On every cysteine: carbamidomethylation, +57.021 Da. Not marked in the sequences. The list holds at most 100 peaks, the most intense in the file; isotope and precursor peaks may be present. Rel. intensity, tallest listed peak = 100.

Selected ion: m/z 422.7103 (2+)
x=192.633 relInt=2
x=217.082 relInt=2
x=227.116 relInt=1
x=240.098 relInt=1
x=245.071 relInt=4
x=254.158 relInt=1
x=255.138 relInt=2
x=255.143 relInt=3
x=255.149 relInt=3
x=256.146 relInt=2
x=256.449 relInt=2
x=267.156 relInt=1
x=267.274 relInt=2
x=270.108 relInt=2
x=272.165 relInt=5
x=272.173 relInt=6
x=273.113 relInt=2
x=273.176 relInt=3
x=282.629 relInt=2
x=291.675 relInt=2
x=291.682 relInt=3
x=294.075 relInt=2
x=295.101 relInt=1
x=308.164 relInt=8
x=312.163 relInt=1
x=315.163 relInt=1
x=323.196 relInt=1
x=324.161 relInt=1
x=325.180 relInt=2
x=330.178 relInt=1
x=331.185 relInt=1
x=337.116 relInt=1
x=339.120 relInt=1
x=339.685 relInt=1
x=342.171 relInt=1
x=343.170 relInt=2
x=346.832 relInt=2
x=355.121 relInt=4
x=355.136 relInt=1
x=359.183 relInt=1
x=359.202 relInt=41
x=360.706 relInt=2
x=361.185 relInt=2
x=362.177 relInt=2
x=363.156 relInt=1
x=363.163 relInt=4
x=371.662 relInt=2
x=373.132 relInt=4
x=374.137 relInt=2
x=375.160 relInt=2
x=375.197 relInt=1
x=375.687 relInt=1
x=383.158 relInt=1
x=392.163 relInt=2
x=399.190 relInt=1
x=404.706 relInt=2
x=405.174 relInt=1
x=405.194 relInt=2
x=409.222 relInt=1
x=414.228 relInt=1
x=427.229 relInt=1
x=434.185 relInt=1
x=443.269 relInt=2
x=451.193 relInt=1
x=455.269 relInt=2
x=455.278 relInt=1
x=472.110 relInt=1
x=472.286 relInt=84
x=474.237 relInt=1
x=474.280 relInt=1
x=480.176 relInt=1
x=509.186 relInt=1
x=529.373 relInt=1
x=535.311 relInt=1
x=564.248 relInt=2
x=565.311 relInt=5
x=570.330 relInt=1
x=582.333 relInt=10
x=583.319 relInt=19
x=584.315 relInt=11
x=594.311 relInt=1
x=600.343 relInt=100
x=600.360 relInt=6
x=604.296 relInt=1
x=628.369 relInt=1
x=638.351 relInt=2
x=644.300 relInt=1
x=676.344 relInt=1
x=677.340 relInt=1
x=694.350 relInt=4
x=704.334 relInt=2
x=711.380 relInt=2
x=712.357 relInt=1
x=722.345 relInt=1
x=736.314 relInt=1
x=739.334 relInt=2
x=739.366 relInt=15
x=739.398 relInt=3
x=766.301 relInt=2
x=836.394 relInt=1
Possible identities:
  DEQLSPR, firm
Modifications: none
Precursor mass error: -3.1 ppm
Intensity explained: 61%
Bonds covered: 4 of 6
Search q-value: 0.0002
Protein: Large ribosomal subunit protein bL28 (rpmB, Q9AAE1)
Residues the ladder does not order: D1-E2, P6-R7
Matched peaks: 217.08 is a2; 254.16 is y2-H2O; 255.14 is y2-NH3; 272.17 is y2; 273.18 is y2 13C; 355.12 is b3-H2O; 359.20 is y3; 373.13 is b3; 374.14 is b3 13C; 472.29 is y4; 582.33 is y5-H2O; 583.32 is y5-NH3; 600.34 is y5; 711.38 is y6-H2O; 712.36 is y6-NH3

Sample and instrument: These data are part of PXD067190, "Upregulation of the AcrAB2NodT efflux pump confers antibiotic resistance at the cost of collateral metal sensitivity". The sample analysed here came from Caulobacter vibrioides. Sample details: material: whole cells (total protein fraction). Peptides were produced with trypsin as the protease. MS used: timsTOF Pro.